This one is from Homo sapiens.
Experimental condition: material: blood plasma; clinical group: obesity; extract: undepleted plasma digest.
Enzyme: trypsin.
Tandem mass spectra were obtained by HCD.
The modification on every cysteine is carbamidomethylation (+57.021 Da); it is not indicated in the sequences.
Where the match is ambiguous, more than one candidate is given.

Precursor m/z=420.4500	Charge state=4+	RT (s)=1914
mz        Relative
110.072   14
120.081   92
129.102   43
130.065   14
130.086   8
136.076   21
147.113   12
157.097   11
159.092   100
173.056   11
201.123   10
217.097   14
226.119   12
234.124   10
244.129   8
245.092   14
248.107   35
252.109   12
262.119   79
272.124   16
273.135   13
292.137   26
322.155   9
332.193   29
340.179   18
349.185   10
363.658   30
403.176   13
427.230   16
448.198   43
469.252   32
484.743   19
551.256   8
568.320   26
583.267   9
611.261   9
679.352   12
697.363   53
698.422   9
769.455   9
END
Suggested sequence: FNWYVDGVEVHNAK picked at isotope +1 (highly likely)
Formula: C78H108N20O22 | Theoretical neutral mass: 1676.7947 Da | Residues the ladder does not order: F1-N2, G7-V8, N12-A13
Peak identities: immonium W at 159.09, immonium F at 120.08, b2 at 262.12, y6 at 697.36, y1-H2O at 129.10, b3 at 448.20, y4 at 469.25, y3 at 332.19, y5 at 568.32, immonium Y at 136.08, y9^2+ at 484.74, y6-H2O^2+ at 340.18, internal VDG at 272.12, y8^2+ at 427.23, b2-NH3 at 245.09, immonium H at 110.07, y6-H2O at 679.35, internal HN at 252.11, y1 at 147.11, internal DG at 173.06, internal GV at 157.10, y6^2+ at 349.19, y2-NH3 at 201.12, a2 at 234.12, b4 at 611.26, a4 at 583.27, y1-NH3 at 130.09